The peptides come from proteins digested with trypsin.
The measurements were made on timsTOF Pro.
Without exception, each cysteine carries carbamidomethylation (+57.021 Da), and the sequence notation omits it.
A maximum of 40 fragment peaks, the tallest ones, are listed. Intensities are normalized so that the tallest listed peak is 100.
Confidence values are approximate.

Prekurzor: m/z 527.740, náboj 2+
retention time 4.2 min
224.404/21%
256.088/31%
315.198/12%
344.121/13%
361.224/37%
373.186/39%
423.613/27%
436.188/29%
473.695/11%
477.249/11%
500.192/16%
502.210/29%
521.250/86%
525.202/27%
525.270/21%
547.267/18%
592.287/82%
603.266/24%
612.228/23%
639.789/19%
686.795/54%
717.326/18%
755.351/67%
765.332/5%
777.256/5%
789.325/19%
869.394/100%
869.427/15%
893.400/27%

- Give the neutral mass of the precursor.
  Evaluating 2 × (m/z − 1.00728) gives 1053.465 Da.

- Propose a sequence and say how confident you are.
  GQNYACSVR (0.99)

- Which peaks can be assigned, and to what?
  869.39 (y7), 521.25 (y4), 592.29 (y5), 755.35 (y6)

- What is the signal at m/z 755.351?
  The annotation at m/z 755.351 is y6, which stands for the last 6 residues (YACSVR), charge 1+.

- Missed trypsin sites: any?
  The peptide contains none.